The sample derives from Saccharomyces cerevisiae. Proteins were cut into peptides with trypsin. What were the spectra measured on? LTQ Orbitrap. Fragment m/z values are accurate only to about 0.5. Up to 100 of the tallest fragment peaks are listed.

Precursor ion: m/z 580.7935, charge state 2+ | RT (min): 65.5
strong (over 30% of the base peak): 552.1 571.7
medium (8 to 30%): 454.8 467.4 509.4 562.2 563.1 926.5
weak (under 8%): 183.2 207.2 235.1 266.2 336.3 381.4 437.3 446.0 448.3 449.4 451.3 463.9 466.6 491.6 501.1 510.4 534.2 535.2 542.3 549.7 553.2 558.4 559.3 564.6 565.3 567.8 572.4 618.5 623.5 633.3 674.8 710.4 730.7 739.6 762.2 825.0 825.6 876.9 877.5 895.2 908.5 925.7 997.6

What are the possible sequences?
YATDSIEDLK(+6.02) 99%

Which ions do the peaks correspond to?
[(266.2, "y2"), (623.5, "y5"), (710.4, "y6"), (825.6, "y7"), (926.5, "y8"), (997.6, "y9"), (235.1, "b2"), (451.3, "b4"), (454.8, "y8-18^2+"), (877.5, "b8-18"), (207.2, "a2"), (571.7, "prec-18^2+")]

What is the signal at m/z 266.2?
Ion y2 is the peak at m/z 266.2: the last 2 residues (LK), charge 1+.

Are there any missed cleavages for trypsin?
Zero.

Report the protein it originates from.
Meiotic sister chromatid recombination protein 1 (MSC1, Q03104), residues 50 to 59.

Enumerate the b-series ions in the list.
b2 and b4.